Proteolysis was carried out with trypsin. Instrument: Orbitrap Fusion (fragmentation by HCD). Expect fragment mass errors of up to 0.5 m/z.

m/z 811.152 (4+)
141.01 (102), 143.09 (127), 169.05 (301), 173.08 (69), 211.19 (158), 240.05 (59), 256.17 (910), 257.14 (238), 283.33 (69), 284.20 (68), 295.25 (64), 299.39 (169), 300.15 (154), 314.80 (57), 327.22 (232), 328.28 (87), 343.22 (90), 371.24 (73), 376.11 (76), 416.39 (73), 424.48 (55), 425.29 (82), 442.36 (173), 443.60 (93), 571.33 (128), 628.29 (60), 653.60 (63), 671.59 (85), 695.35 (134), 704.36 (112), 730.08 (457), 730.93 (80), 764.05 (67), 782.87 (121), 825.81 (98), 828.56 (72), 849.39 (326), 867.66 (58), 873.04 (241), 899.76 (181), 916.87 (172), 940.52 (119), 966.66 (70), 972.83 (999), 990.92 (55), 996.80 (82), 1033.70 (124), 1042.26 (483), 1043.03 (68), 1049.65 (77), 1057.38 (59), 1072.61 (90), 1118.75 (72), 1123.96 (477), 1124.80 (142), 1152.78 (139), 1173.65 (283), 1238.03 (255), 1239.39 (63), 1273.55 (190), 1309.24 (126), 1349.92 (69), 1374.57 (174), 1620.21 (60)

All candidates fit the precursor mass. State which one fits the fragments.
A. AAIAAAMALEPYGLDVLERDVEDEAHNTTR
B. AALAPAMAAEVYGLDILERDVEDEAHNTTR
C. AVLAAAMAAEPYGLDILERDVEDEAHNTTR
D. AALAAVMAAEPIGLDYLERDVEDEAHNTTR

Choice B (AALAPAMAAEVYGLDILERDVEDEAHNTTR).

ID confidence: 99%
Assignments:
ion	m/z
y(5)	628.29
y(5)++	314.80
y(7)	828.56
y(9)	1072.61
y(15)++	899.76
y(18)++	1042.26
y(18)+++	695.35
y(19)++	1123.96
y(21)++	1238.03
y(21)+++	825.81
y(22)++	1273.55
y(22)+++	849.39
y(23)+++	873.04
y(24)++	1374.57
y(24)+++	916.87
y(25)+++	940.52
y(26)+++	972.83
b(2)	143.09
b(3)	256.17
b(4)	327.22
b(5)	424.48